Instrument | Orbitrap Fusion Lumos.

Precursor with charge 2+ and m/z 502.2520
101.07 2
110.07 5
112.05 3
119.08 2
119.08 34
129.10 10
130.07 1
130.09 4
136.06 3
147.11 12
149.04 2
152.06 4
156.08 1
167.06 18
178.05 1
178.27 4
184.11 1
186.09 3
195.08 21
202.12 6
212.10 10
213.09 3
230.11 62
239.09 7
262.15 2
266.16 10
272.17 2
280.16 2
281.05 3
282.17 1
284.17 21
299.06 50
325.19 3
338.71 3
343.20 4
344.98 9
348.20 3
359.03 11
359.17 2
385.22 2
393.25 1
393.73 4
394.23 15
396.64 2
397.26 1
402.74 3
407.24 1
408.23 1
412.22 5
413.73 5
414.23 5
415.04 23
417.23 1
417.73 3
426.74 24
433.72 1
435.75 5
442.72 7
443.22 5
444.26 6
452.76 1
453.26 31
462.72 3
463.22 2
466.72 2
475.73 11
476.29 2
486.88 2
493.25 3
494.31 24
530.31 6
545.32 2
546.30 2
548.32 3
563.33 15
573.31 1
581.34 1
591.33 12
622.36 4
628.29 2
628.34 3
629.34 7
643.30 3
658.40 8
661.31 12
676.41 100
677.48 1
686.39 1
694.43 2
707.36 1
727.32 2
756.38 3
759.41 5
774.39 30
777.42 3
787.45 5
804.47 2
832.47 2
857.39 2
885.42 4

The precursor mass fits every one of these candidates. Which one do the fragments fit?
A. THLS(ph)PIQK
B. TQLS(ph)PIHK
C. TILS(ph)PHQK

B fits best. Totals of matched b and y ions: 2 for A, 9 for B and 3 for C.

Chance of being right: 99%
Assignments:
  101.07 immonium Q
  110.07 immonium H
  129.10 y1-18
  130.09 y1-17
  147.11 y1
  202.12 a2
  212.10 b2-18
  213.09 b2-17
  230.11 b2
  266.16 y2-18
  282.17 y5-98^2+
  284.17 y2
  325.19 b3-18
  338.71 y6-98^2+
  343.20 b3
  348.20 int(PIH)
  397.26 y3
  402.74 y7-98^2+
  412.22 b4-98
  442.72 y7-18^2+
  443.22 y7-17^2+
  453.26 parent-98^2+
  476.29 y4-18
  493.25 parent-18^2+
  494.31 y4
  563.33 y5-98
  622.36 b6-98
  643.30 y5-18
  661.31 y5
  676.41 y6-98
  756.38 y6-18
  759.41 b7-98
  774.39 y6
  804.47 y7-98
  857.39 b7
  885.42 y7-17